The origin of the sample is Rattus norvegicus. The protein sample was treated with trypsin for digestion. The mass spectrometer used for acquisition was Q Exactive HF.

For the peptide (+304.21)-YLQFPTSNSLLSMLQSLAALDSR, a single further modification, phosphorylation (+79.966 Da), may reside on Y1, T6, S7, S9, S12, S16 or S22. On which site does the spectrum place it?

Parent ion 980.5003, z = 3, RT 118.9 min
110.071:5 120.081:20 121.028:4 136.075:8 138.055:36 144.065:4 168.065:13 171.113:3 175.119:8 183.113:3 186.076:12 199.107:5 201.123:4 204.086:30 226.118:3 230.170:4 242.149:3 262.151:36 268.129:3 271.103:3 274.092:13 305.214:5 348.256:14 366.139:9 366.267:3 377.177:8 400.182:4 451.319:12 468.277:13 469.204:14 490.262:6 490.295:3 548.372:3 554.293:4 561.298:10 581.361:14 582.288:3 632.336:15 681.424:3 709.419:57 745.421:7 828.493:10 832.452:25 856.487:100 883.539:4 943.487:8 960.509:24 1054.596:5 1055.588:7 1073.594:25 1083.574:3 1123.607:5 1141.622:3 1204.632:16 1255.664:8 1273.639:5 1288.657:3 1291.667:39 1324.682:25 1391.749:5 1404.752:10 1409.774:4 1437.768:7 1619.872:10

The position is S9, as in (+304.21)-YLQFPTSNS(+79.97)LLSMLQSLAALDSR. There is a fit between b7 at 1141.622 and b8 at 1255.664 and S9, and none between b7 at 1141.622 and b8 at 1255.664 and S7. It is S9, and not T6, that fits b6 at 1054.596, b7 at 1141.622 and b8 at 1255.664. A fit to y12 at 1291.667 and y13 at 1404.752 is obtained with S9 and not with S12.

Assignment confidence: 0.99
Assigned peaks: imm. F 120.08; imm. Y 136.08; int PT-28 171.11; y1 175.12; int LS-18 183.11; int PT 199.11; int LS 201.12; int LQ 242.15; y2 262.15; cleaved tag 305.21; y3 377.18; int PTSN 400.18; b1 468.28; y4 490.26; y5 561.30; b2 581.36; y6 632.34; a3 681.42; b3 709.42; y7 745.42; a4 828.49; y8 832.45; b4 856.49; y9-17 943.49; y9 960.51; b6 1054.60; y10-18 1055.59; y10 1073.59; b7-18 1123.61; b7 1141.62; y11 1204.63; b8 1255.66; y12 1291.67; b9-98 1324.68; y13 1404.75; b10-98 1437.77